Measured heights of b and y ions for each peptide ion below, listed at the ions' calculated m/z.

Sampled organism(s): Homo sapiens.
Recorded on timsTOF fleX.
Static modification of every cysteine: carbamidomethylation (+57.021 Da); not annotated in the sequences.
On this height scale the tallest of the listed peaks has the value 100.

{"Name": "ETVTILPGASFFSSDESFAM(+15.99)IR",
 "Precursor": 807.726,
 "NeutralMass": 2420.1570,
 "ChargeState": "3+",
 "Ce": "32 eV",
 "peak_list": [[431.214,61.1,"b_4"],[506.276,20.0,"y_4"],[544.298,72.2,"b_5"],[653.344,90.0,"y_5"],[657.382,100.0,"b_6"],[740.376,54.4,"y_6"],[869.419,30.0,"y_7"],[882.493,54.4,"b_9"],[882.898,45.6,"y_16++"],[939.441,67.8,"y_17++"],[984.445,11.1,"y_8"],[1071.478,47.8,"y_9"],[1158.510,34.4,"y_10"],[1305.578,53.3,"y_11"]]}

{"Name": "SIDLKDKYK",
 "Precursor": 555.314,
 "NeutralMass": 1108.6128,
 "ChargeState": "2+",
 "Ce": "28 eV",
 "peak_list": [[310.176,80.4,"y_2"],[553.298,42.8,"y_4"],[672.356,71.4,"b_6"],[681.393,55.4,"y_5"],[794.477,94.6,"y_6"],[800.451,100.0,"b_7"],[909.504,50.0,"y_7"]]}

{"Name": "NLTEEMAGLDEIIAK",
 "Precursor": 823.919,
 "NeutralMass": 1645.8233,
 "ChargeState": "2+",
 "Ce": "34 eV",
 "peak_list": [[329.182,51.8,"b_3"],[331.234,52.6,"y_3"],[444.318,53.5,"y_4"],[458.225,22.8,"b_4"],[587.267,58.8,"b_5"],[688.388,15.8,"y_6"],[718.308,32.4,"b_6"],[789.345,37.7,"b_7"],[801.472,36.0,"y_7"],[846.366,22.8,"b_8"],[858.493,100.0,"y_8"],[929.530,52.6,"y_9"],[959.450,60.5,"b_9"],[1060.571,21.1,"y_10"],[1189.613,16.7,"y_11"],[1318.656,23.7,"y_12"],[1419.704,41.2,"y_13"],[1429.688,38.6,"b_13"]]}

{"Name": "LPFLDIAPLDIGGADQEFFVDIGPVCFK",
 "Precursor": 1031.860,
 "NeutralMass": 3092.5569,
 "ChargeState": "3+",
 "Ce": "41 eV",
 "peak_list": [[454.212,64.9,"y_3"],[586.324,63.9,"b_5"],[591.305,100.0,"y_10++"],[650.333,57.7,"y_5"],[664.839,45.4,"y_11++"],[699.408,41.2,"b_6"],[707.354,41.2,"y_6"],[770.445,57.7,"b_7"],[820.439,55.7,"y_7"],[935.466,19.6,"y_8"],[1034.534,12.4,"y_9"],[1095.609,18.6,"b_10"],[1181.602,52.6,"y_10"],[1208.693,37.1,"b_11"],[1265.714,10.3,"b_12"],[1322.735,19.6,"b_13"]]}

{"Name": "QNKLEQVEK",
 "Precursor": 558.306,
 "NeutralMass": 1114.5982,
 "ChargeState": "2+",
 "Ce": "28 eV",
 "peak_list": [[375.224,52.6,"y_3"],[484.288,61.5,"b_4"],[503.282,59.0,"y_4"],[613.330,100.0,"b_5"],[632.325,89.7,"y_5"],[745.409,43.6,"y_6"],[840.457,30.8,"b_7"],[873.504,34.6,"y_7"],[969.500,68.0,"b_8"],[987.547,55.1,"y_8"]]}

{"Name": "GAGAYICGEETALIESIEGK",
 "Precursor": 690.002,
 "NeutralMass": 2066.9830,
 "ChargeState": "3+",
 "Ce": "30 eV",
 "peak_list": [[333.177,38.8,"y_3"],[388.213,91.8,"y_7++"],[420.188,27.5,"b_5"],[446.261,38.8,"y_4"],[533.272,49.0,"b_6"],[533.293,87.7,"y_5"],[662.336,69.4,"y_6"],[693.302,61.2,"b_7"],[750.324,63.2,"b_8"],[768.367,100.0,"y_14++"],[775.420,62.2,"y_7"],[879.367,51.0,"b_9"],[888.504,52.0,"y_8"],[906.440,90.8,"y_16++"],[959.541,76.5,"y_9"],[1008.409,24.5,"b_10"],[1060.589,22.4,"y_10"],[1109.457,45.9,"b_11"],[1180.494,9.2,"b_12"],[1189.631,25.5,"y_11"],[1293.578,18.4,"b_13"],[1535.705,33.7,"b_15"]]}

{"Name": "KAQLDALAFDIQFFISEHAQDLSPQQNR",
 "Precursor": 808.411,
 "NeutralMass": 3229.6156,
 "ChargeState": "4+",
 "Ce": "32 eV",
 "peak_list": [[441.282,56.1,"b_4"],[537.285,39.6,"b_10++"],[627.346,45.0,"b_6"],[642.332,61.5,"y_5"],[729.364,73.6,"y_6"],[731.390,72.5,"b_13++"],[755.356,100.0,"y_13++"],[811.467,71.4,"b_8"],[885.432,68.1,"y_15++"],[904.983,61.5,"b_16++"],[958.536,29.7,"b_9"],[958.966,41.7,"y_16++"],[1022.995,9.9,"y_17++"],[1073.552,57.1,"b_19++"],[1073.563,60.4,"b_10"],[1085.533,11.0,"y_9"],[1137.581,87.9,"b_20++"],[1210.585,12.1,"y_20++"]]}

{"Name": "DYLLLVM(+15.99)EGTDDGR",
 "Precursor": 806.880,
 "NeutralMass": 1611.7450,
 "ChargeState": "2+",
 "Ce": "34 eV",
 "peak_list": [[392.182,32.9,"b_3"],[505.266,57.5,"b_4"],[563.242,60.3,"y_5"],[618.350,54.8,"b_5"],[620.263,72.6,"y_6"],[717.418,61.6,"b_6"],[749.306,63.0,"y_7"],[864.454,100.0,"b_7"],[896.341,46.6,"y_8"],[995.410,80.8,"y_9"],[1108.494,28.8,"y_10"],[1381.619,34.3,"b_12"]]}

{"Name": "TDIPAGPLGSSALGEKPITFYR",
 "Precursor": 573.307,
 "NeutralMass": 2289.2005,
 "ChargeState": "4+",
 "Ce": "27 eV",
 "peak_list": [[498.256,77.8,"b_5"],[527.290,28.6,"y_8++"],[612.343,96.8,"y_10++"],[796.420,87.3,"b_17++"],[796.435,52.4,"y_6"],[868.473,100.0,"y_16++"]]}

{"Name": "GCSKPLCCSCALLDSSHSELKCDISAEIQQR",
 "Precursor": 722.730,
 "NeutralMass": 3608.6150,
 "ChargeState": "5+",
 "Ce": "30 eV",
 "peak_list": [[303.178,48.8,"y_2"],[402.181,76.3,"b_7++"],[431.236,27.5,"y_3"],[544.320,85.0,"y_4"],[610.290,68.8,"y_10++"],[641.246,88.8,"b_11++"],[643.323,45.0,"b_6"],[673.363,28.8,"y_5"],[674.338,98.7,"y_11++"],[697.788,100.0,"b_12++"],[730.880,63.8,"y_12++"],[744.400,75.0,"y_6"],[803.354,28.8,"b_7"],[831.432,86.2,"y_7"],[838.917,95.0,"y_14++"],[907.447,81.2,"y_15++"],[944.516,11.2,"y_8"],[950.963,80.0,"y_16++"],[963.385,16.2,"b_8"],[1050.417,37.5,"b_9"],[1051.992,85.0,"y_18++"],[1075.442,88.8,"b_19++"],[1108.534,73.7,"y_19++"],[1165.076,63.8,"y_20++"],[1200.595,50.0,"y_21++"],[1210.447,13.7,"b_10"]]}

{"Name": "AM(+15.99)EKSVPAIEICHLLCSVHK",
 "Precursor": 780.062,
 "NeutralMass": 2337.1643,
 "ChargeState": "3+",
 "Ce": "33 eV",
 "peak_list": [[577.284,100.0,"y_9++"],[633.826,69.0,"y_10++"],[673.328,57.5,"b_12++"],[698.347,77.9,"y_11++"],[743.387,38.9,"y_6"],[943.492,82.3,"b_9"],[993.530,37.2,"y_8"],[1096.537,22.1,"b_19++"],[1185.618,38.1,"b_11"]]}

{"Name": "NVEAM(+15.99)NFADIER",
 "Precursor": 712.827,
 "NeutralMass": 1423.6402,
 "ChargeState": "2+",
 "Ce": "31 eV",
 "peak_list": [[532.273,81.2,"y_4"],[603.310,100.0,"y_5"],[750.378,73.4,"y_6"],[864.421,92.2,"y_7"],[893.382,71.9,"b_8"],[1011.456,59.4,"y_8"],[1082.494,53.1,"y_9"],[1211.536,40.6,"y_10"]]}